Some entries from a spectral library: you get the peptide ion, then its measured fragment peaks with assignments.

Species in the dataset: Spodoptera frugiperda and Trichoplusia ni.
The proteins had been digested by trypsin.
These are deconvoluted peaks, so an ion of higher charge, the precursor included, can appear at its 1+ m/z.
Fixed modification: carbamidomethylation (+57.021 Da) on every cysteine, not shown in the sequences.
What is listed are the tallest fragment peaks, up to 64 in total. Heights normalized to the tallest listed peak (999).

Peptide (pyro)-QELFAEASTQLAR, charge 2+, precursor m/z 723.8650
120.081 874 immonium F
136.075 108
147.389 190
157.093 86
175.120 111 y1
178.211 206
194.351 87
219.114 107 internal FA
301.123 127
354.167 497 b3
409.138 117
501.239 213 b4
675.380 425 y6
746.420 992 y7
875.460 857 y8
946.495 999 y9
1425.976 156
Conf.: 99%

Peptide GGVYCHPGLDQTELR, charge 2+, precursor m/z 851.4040
129.103 11
135.150 11
136.076 28 immonium Y
175.120 20 y1
194.634 12
214.119 52 b3
235.173 13
250.270 15
288.204 57 y2
298.098 27 internal CH
327.378 15
349.188 27
372.015 13
434.227 18
537.212 16 b5
555.266 26
574.302 16 y10-H2O++
583.291 22 y10++
646.273 84 a6
646.371 43
663.324 14 y11++
674.268 93 b6
744.843 20 y12++
745.362 15
808.545 15
931.484 72 y8
1028.538 999 y9
1056.467 20 b10
1165.601 189 y10
1215.639 22
1325.639 90 y11
1549.450 17
Conf.: 99%

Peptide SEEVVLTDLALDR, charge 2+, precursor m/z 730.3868
120.080 14
129.102 41
130.086 14
136.075 52
143.118 45
147.112 18
169.134 64
171.076 19
171.112 39
175.120 136 y1
178.237 50
183.112 40
189.087 137 a2
197.128 46
199.071 17 b2-H2O
201.124 69 internal EV-CO
213.087 46
217.082 373 b2
226.119 18
229.119 69 internal EV
244.128 14
259.093 20 internal EE
290.145 18 y2
310.178 14 internal EVV-H2O
312.155 60
328.114 21 b3-H2O
328.187 35 internal EVV
340.148 21
346.124 607 b3
358.165 22
358.209 88
403.230 21 y3
410.205 101
417.198 63 a4
427.183 65 b4-H2O
445.193 339 b4
445.743 15
459.259 31
459.739 20
474.268 63 y4
488.248 17
516.278 15
526.254 20 b5-H2O
544.261 67 b5
587.351 244 y5
591.291 16
659.334 14
664.356 34
702.380 242 y6
712.370 14
763.421 60
803.426 595 y7
819.398 51
862.479 15
898.490 21
916.510 999 y8
918.479 19
967.575 20
997.572 16 y9-H2O
1015.580 988 y9
1114.648 174 y10
1138.528 14
1225.668 15
1243.695 173 y11
Conf.: 99%

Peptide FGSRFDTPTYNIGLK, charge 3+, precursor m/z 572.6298
120.081 878 immonium F
123.896 41
129.103 102 y1-H2O
130.086 70 y1-NH3
136.076 260 immonium Y
143.117 47 internal IG-CO
147.113 287 y1
159.092 223
170.060 72
171.112 80 internal IG
175.118 92
178.211 288
189.065 53
199.108 96 internal TP
203.103 214
204.109 78
215.140 130
226.155 90
231.098 206
290.148 109
298.119 67
317.218 121 y3
392.194 72
410.956 55
430.302 288 y4
448.221 87 internal YNIG
448.294 99
488.278 75
522.294 125
544.346 97 y5
563.259 235
580.290 71
617.319 70
664.300 101
688.365 272
695.996 64
707.407 637 y6
710.328 764 b6
715.396 75
754.396 74
756.403 115 y13++
767.358 302
783.385 109
793.358 222 b7-H2O
808.460 662 y7
811.373 999 b7
818.442 117
828.466 89
830.423 266
896.570 82
902.501 204
905.511 884 y8
913.588 330
941.462 102
1550.799 177 y14-H2O
1569.813 406
Conf.: 99%